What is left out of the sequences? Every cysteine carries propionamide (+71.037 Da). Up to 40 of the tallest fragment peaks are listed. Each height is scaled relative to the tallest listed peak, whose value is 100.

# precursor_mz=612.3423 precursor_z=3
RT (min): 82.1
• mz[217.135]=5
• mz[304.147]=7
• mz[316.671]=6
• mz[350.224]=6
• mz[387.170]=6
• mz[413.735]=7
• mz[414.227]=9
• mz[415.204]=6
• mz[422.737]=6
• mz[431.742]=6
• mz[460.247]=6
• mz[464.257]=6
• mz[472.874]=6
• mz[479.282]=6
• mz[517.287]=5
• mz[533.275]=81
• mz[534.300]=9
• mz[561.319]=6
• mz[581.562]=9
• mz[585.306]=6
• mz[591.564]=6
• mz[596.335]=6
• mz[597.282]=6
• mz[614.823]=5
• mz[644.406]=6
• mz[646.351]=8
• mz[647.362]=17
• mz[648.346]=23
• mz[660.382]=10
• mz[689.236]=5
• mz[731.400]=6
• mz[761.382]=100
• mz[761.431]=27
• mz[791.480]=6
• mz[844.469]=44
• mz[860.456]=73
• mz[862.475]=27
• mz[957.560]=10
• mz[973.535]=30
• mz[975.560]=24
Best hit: SPHVLNLTLVDLPGMTK
Confidence in the match: confident, 99%
Mods: none; Molecular formula: C82H139N21O24S; Explained intensity: 76%; Bonds covered: 8 of 16; Protein: Dynamin-1 (DNM1, Q05193); Position in protein: 126-142; Organism: Homo sapiens; Measured neutral mass: 1834.005 Da
Fragment annotation: y5 (533.275); y6 (646.351); y7 (761.382); y8 (860.456); y9 (973.535); b5 (534.300); b6 (648.346); b7 (761.431); b8 (862.475); b8^2 (431.742); b9 (975.560); b8-H2O (844.469); b8-H2O^2 (422.737); b9-H2O (957.560); b9-H2O^2 (479.282); int. PGMT (387.170); int. HVLN (464.257)

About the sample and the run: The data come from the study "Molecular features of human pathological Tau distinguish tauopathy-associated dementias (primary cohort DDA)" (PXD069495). The sample was taken from Homo sapiens. Sample conditions: material: cerebral cortex; clinical group: chronic traumatic encephalopathy; extract: sarkosyl-insoluble fraction. The peptides come from proteins digested with trypsin. For these measurements the instrument was timsTOF Pro.